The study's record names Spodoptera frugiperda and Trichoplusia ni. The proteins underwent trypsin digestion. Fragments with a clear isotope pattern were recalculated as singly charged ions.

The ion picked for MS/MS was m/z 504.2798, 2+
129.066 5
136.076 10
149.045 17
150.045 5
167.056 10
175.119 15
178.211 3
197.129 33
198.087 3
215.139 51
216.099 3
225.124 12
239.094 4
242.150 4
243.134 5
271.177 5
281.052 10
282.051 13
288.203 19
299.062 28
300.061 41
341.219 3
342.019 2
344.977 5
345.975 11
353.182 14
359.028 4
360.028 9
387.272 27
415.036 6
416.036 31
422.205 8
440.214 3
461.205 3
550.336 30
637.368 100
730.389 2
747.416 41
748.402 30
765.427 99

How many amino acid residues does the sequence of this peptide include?
8 residues in total.

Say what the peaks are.
y1 +R	175.119
y2 +L	288.203
y3 +V	387.272
y4 +Y	550.336
y5 +S	637.368
y6 +Q	765.427
b2 +EI	243.134
y2-17	271.177
y6-18	747.416
y6-17	748.402
b2-18	225.124
b3-18	353.182
b4-18	440.214
a2	215.139
internal QS-18	198.087
internal QS	216.099
internal IQ	242.150
imm Y	136.076

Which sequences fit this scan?
EIQSYVLR, 99%

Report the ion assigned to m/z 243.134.
What appears at m/z 243.134 is b2, namely the first 2 residues (EI), charge 1+.

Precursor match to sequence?
Calc. m/z 504.2796, error +0.3 ppm.